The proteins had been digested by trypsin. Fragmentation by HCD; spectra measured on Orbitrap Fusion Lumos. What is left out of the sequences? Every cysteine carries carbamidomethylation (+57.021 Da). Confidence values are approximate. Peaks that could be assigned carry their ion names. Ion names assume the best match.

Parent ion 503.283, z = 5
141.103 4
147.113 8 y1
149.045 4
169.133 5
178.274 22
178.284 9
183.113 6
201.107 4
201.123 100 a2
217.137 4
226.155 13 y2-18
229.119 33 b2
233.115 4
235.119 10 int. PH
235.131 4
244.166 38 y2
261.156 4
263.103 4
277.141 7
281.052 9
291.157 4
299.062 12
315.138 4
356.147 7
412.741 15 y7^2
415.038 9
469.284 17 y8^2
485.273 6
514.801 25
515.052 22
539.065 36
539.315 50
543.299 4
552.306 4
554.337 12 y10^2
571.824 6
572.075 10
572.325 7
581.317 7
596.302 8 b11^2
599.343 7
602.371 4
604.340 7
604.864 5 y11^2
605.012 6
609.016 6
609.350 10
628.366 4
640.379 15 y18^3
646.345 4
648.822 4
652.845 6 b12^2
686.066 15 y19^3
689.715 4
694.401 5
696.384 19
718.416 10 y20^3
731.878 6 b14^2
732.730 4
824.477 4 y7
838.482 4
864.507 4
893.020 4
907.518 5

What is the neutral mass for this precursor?
2511.379 Da, i.e. (m/z − 1.00728) × 5.

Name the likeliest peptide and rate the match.
1) DLMPHDLARAALTGLLHRTSVPK: confident